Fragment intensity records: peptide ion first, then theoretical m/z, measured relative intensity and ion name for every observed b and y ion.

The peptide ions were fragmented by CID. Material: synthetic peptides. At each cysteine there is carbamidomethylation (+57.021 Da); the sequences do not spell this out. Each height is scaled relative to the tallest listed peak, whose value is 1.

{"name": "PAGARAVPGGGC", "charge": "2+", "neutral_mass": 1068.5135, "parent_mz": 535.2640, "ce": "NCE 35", "peakList": [[623.362,1.000,"b_7"],[447.166,0.870,"y_5"],[524.294,0.090,"b_6"],[891.480,0.080,"b_11"],[834.458,0.050,"b_10"],[179.048,0.040,"y_1"],[451.219,0.040,"y_10²⁺"],[901.431,0.040,"y_10"],[446.243,0.030,"b_11²⁺"],[720.415,0.030,"b_8"],[777.437,0.030,"b_9"],[236.070,0.020,"y_2"],[453.257,0.020,"b_5"],[486.738,0.020,"y_11²⁺"],[546.234,0.020,"y_6"],[972.468,0.020,"y_11"],[226.119,0.010,"b_3"],[293.091,0.010,"y_3"],[350.113,0.010,"y_4"],[617.271,0.010,"y_7"]]}

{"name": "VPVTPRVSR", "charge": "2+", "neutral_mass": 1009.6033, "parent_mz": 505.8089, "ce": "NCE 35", "peakList": [[456.275,1.000,"y_8²⁺"],[836.499,0.220,"b_8"],[614.373,0.200,"y_5"],[175.119,0.150,"y_1"],[197.128,0.150,"b_2"],[715.421,0.130,"y_6"],[814.489,0.130,"y_7"],[407.748,0.120,"y_7²⁺"],[358.214,0.110,"y_6²⁺"],[397.245,0.110,"b_4"],[307.690,0.090,"y_5²⁺"],[494.297,0.070,"b_5"],[361.219,0.060,"y_3"],[296.197,0.050,"b_3"],[418.753,0.050,"b_8²⁺"],[650.398,0.050,"b_6"],[262.151,0.040,"y_2"],[911.542,0.040,"y_8"],[749.467,0.030,"b_7"],[325.703,0.020,"b_6²⁺"],[517.320,0.020,"y_4"],[375.237,0.010,"b_7²⁺"]]}

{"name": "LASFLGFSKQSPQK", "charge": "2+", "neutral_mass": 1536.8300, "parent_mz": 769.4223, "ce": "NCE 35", "peakList": [[1006.532,1.000,"y_9"],[677.362,0.670,"y_12²⁺"],[802.442,0.360,"y_7"],[712.880,0.280,"y_13²⁺"],[949.510,0.230,"y_8"],[587.315,0.220,"y_5"],[633.846,0.210,"y_11²⁺"],[1119.616,0.170,"y_10"],[503.769,0.150,"y_9²⁺"],[560.311,0.130,"y_10²⁺"],[715.410,0.090,"y_6"],[736.403,0.090,"b_7"],[401.725,0.080,"y_7²⁺"],[419.229,0.080,"b_4"],[532.313,0.080,"b_5"],[951.530,0.070,"b_9"],[372.224,0.060,"y_3"],[1391.732,0.060,"b_13"],[275.171,0.050,"y_2"],[589.334,0.050,"b_6"],[1353.716,0.050,"y_12"],[476.269,0.040,"b_9²⁺"],[1263.673,0.040,"b_12"],[272.160,0.030,"b_3"],[459.256,0.030,"y_4"],[583.814,0.030,"b_11²⁺"],[696.370,0.030,"b_13²⁺"],[823.435,0.030,"b_8"],[475.259,0.020,"y_8²⁺"],[540.298,0.020,"b_10²⁺"],[632.340,0.020,"b_12²⁺"],[1266.684,0.020,"y_11"]]}

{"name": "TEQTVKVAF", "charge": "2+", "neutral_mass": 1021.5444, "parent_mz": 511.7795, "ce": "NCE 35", "peakList": [[857.473,1.000,"b_8"],[792.461,0.810,"y_7"],[429.240,0.750,"b_8²⁺"],[396.734,0.530,"y_7²⁺"],[166.086,0.520,"y_1"],[664.403,0.520,"y_6"],[464.287,0.510,"y_4"],[786.436,0.500,"b_7"],[231.098,0.470,"b_2"],[559.272,0.340,"b_5"],[237.123,0.310,"y_2"],[563.355,0.230,"y_5"],[359.156,0.170,"b_3"],[460.204,0.140,"b_4"],[336.192,0.090,"y_3"],[393.721,0.090,"b_7²⁺"],[461.256,0.070,"y_8²⁺"],[687.367,0.060,"b_6"],[344.187,0.010,"b_6²⁺"]]}

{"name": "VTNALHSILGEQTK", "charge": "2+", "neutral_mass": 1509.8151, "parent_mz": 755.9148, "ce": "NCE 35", "peakList": [[1012.542,1.000,"y_9"],[875.483,0.694,"y_8"],[562.283,0.389,"y_5"],[655.857,0.319,"y_12²⁺"],[949.547,0.319,"b_9"],[636.346,0.306,"b_6"],[675.367,0.306,"y_6"],[1125.626,0.250,"y_10"],[706.381,0.208,"y_13²⁺"],[723.378,0.208,"b_7"],[788.451,0.181,"y_7"],[386.203,0.139,"b_4"],[836.462,0.139,"b_8"],[1135.611,0.139,"b_11"],[1263.669,0.097,"b_12"],[499.287,0.083,"b_5"],[1006.568,0.083,"b_10"],[506.775,0.069,"y_9²⁺"],[563.317,0.069,"y_10²⁺"],[1196.663,0.069,"y_11"],[315.166,0.056,"b_3"],[505.262,0.056,"y_4"],[598.835,0.056,"y_11²⁺"],[682.862,0.056,"b_13²⁺"],[1364.717,0.056,"b_13"],[376.219,0.042,"y_3"],[1310.706,0.042,"y_12"],[248.160,0.028,"y_2"],[568.309,0.028,"b_11²⁺"],[503.788,0.014,"b_10²⁺"],[632.338,0.014,"b_12²⁺"]]}

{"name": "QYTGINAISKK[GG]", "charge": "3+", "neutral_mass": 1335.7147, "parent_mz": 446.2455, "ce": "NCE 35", "peakList": [[476.283,1.000,"y_3"],[660.404,0.390,"y_5"],[589.367,0.380,"y_4"],[387.727,0.370,"y_6²⁺"],[295.187,0.230,"y_4²⁺"],[748.362,0.200,"b_7"],[472.780,0.180,"y_8²⁺"],[523.304,0.130,"y_9²⁺"],[330.706,0.120,"y_5²⁺"],[677.325,0.120,"b_6"],[389.251,0.110,"y_2"],[563.282,0.070,"b_5"],[261.156,0.060,"y_1"],[292.129,0.030,"b_2"],[604.835,0.020,"y_10²⁺"],[238.645,0.010,"y_3²⁺"],[450.198,0.010,"b_4"],[774.447,0.010,"y_6"]]}

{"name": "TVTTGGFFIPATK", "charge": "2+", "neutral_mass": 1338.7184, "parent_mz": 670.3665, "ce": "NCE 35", "peakList": [[416.250,1.000,"y_4"],[570.308,0.480,"y_11²⁺"],[924.483,0.440,"b_9"],[1139.609,0.320,"y_11"],[937.514,0.190,"y_9"],[880.493,0.160,"y_8"],[529.334,0.140,"y_5"],[1038.562,0.140,"y_10"],[676.403,0.110,"y_6"],[823.471,0.080,"y_7"],[811.398,0.070,"b_8"],[1193.620,0.040,"b_12"],[201.123,0.030,"b_2"],[248.160,0.030,"y_2"],[302.171,0.030,"b_3"],[460.240,0.030,"b_5"],[1092.572,0.030,"b_11"],[319.198,0.020,"y_3"],[403.219,0.020,"b_4"],[517.262,0.020,"b_6"],[1021.535,0.020,"b_10"]]}

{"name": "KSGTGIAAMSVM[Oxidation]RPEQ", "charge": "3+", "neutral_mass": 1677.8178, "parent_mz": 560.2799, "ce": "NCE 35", "peakList": [[676.308,1.000,"y_5"],[766.882,0.890,"b_15²⁺"],[653.834,0.790,"b_13²⁺"],[529.273,0.400,"y_4"],[502.266,0.300,"b_11²⁺"],[431.225,0.240,"b_5"],[373.172,0.230,"y_3"],[686.383,0.220,"b_8"],[775.377,0.210,"y_6"],[862.409,0.200,"y_7"],[532.747,0.190,"y_9²⁺"],[575.783,0.160,"b_12²⁺"],[817.424,0.160,"b_9"],[388.192,0.150,"y_6²⁺"],[497.228,0.150,"y_8²⁺"],[544.309,0.130,"b_6"],[452.731,0.100,"b_10²⁺"],[904.456,0.090,"b_10"],[409.215,0.070,"b_9²⁺"],[615.346,0.070,"b_7"],[702.360,0.060,"b_14²⁺"],[338.658,0.050,"y_5²⁺"],[343.695,0.040,"b_8²⁺"],[374.203,0.040,"b_4"],[703.842,0.040,"y_13²⁺"],[993.449,0.030,"y_8"],[1003.524,0.030,"b_11"],[276.119,0.020,"y_2"],[732.353,0.020,"y_14²⁺"],[568.265,0.010,"y_10²⁺"]]}

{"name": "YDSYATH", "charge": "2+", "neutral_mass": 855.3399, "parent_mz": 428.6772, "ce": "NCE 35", "peakList": [[578.257,1.000,"y_5"],[279.098,0.670,"b_2"],[328.162,0.160,"y_3"],[491.225,0.100,"y_4"],[693.284,0.100,"y_6"],[366.130,0.080,"b_3"],[156.077,0.030,"y_1"],[257.124,0.030,"y_2"],[529.193,0.030,"b_4"]]}

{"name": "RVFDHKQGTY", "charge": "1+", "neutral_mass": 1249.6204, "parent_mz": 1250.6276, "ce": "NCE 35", "peakList": [[518.272,1.000,"b_4"],[733.363,0.090,"y_6"],[783.426,0.070,"b_6"],[1069.554,0.050,"b_9"],[655.331,0.030,"b_5"],[911.485,0.030,"b_7"],[995.458,0.030,"y_8"],[1094.526,0.030,"y_9"],[403.245,0.020,"b_3"],[596.304,0.020,"y_5"],[968.506,0.020,"b_8"]]}

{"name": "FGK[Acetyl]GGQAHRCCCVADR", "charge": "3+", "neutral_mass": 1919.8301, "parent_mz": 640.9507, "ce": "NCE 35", "peakList": [[773.825,1.000,"y_13²⁺"],[873.867,0.270,"b_15²⁺"],[887.388,0.250,"y_15²⁺"],[375.203,0.210,"b_3"],[858.877,0.200,"y_14²⁺"],[745.314,0.180,"y_12²⁺"],[548.726,0.150,"y_8²⁺"],[617.304,0.140,"b_6"],[652.774,0.110,"y_10²⁺"],[825.400,0.060,"b_8"],[620.282,0.050,"y_5"],[716.803,0.040,"y_11²⁺"],[780.313,0.040,"y_6"],[491.254,0.030,"b_9²⁺"],[571.270,0.030,"b_10²⁺"],[940.343,0.030,"y_7"],[489.246,0.020,"b_5"],[731.300,0.020,"b_12²⁺"],[816.353,0.020,"b_14²⁺"],[205.097,0.010,"b_2"],[361.183,0.010,"y_3"],[432.224,0.010,"b_4"],[470.675,0.010,"y_7²⁺"],[688.341,0.010,"b_7"],[981.501,0.010,"b_9"]]}

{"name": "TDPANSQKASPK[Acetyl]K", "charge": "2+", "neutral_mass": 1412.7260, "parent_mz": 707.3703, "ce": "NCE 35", "peakList": [[599.333,1.000,"y_11²⁺"],[414.271,0.050,"y_3"],[1000.469,0.040,"b_10"],[501.303,0.030,"y_4"],[572.340,0.030,"y_5"],[915.526,0.030,"y_8"],[515.288,0.020,"y_9²⁺"],[913.437,0.020,"b_9"],[1029.569,0.020,"y_9"],[700.435,0.010,"y_6"]]}

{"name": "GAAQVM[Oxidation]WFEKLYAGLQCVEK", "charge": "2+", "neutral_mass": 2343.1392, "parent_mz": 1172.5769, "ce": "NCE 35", "peakList": [[1067.519,1.000,"y_9"],[833.419,0.773,"y_7"],[904.456,0.773,"y_8"],[1308.698,0.682,"y_11"],[1108.548,0.500,"y_18²⁺"],[1277.635,0.455,"b_11"],[1511.735,0.455,"b_13"],[1437.741,0.409,"y_12"],[1440.698,0.409,"b_12"],[1584.809,0.409,"y_13"],[905.453,0.364,"b_16²⁺"],[1036.456,0.364,"b_9"],[1180.603,0.318,"y_10"],[535.254,0.273,"y_4"],[1770.888,0.273,"y_14"],[1144.066,0.227,"y_19²⁺"],[663.313,0.182,"y_5"],[776.397,0.182,"y_6"],[907.413,0.182,"b_8"],[1009.000,0.182,"y_16²⁺"],[1073.029,0.182,"y_17²⁺"],[1681.841,0.182,"b_15"],[427.230,0.136,"b_5"],[760.345,0.136,"b_7"],[959.466,0.136,"y_15²⁺"],[1099.524,0.136,"b_19²⁺"],[1809.899,0.136,"b_16"],[885.948,0.091,"y_14²⁺"],[985.469,0.091,"b_17²⁺"],[1035.003,0.091,"b_18²⁺"],[1568.757,0.091,"b_14"],[1917.924,0.091,"y_15"],[720.853,0.045,"b_12²⁺"],[756.371,0.045,"b_13²⁺"],[841.424,0.045,"b_15²⁺"]]}

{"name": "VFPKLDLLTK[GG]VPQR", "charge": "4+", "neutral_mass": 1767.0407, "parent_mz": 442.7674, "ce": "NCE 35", "peakList": [[507.975,1.000,"y_12³⁺"],[400.230,0.140,"y_3"],[247.144,0.100,"b_2"],[556.998,0.060,"y_13³⁺"],[421.746,0.040,"y_6²⁺"],[456.947,0.030,"b_11³⁺"],[200.619,0.020,"y_3²⁺"],[423.924,0.020,"b_10³⁺"],[499.299,0.020,"y_4"],[247.817,0.010,"y_5³⁺"],[463.789,0.010,"b_8²⁺"],[635.382,0.010,"b_10²⁺"]]}